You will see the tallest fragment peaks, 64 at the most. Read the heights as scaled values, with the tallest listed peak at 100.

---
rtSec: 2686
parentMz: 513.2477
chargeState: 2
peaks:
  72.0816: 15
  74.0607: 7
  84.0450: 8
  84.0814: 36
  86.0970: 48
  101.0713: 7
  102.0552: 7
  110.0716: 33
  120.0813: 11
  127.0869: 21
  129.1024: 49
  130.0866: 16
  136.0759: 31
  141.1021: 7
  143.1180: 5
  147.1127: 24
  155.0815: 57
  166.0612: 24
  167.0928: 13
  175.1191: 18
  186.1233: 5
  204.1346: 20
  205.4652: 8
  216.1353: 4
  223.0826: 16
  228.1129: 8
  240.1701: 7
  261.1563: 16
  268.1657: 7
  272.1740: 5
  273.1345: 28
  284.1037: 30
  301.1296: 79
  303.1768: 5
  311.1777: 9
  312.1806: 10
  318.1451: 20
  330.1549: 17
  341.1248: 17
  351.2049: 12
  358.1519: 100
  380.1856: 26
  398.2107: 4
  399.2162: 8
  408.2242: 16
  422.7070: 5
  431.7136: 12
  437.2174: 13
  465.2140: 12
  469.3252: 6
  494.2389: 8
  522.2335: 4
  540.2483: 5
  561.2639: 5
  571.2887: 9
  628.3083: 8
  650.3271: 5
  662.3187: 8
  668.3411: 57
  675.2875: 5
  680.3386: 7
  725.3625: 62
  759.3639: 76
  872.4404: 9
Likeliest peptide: not identified
Precursor neutral mass: 1024.481 Da

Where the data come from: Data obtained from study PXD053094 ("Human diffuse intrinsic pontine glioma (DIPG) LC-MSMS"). In terms of species, the sample is from Homo sapiens. Sample details: material: anti-Flag immunoprecipitate from whole-cell lysate; extract: Flag affinity pull-down, SDS-PAGE gel bands. Digestion was done with trypsin. Spectra were acquired by HCD fragmentation; the instrument was Q Exactive HF.